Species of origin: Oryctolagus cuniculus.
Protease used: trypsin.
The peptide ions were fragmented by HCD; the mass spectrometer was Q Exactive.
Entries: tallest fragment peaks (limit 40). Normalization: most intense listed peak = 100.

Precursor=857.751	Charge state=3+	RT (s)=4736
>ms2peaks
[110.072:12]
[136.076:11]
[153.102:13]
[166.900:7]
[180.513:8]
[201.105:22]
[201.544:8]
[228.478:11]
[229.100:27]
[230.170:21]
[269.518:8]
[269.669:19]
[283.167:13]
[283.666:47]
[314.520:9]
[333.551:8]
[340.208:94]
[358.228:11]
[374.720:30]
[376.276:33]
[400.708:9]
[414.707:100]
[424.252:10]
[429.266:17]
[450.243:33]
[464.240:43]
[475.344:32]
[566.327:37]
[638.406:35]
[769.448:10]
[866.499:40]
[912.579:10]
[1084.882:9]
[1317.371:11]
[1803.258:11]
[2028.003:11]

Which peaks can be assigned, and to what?
376.276 y1 +K[TMT6plex], 475.344 y2 +V, 638.406 y3 +Y, 769.448 y4 +M, 866.499 y5 +P, 358.228 b1 +[TMT6plex]-Q, 429.266 b2 +A, 566.327 b3 +H, 283.666 b3(2+), 340.208 b4(2+) +L, 414.707 b5(2+) +C[Methylthio], 464.240 b6(2+) +V, 201.105 int PM-CO, 229.100 int PM, 110.072 imm. H, 136.076 imm. Y, 230.170 intact tag

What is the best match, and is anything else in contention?
[TMT6plex]-QAHLC[Methylthio]VLASNC[Methylthio]DEPMYVK[TMT6plex]
Chance of being right: 99%
Not ruled out: none found

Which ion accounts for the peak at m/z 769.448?
m/z: 769.448 | Ion: y4 | Description: the last 4 residues (MYVK), charge 1+

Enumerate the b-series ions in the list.
b1, b2, b3, b4, b5 and b6.

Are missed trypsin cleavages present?
No missed cleavages.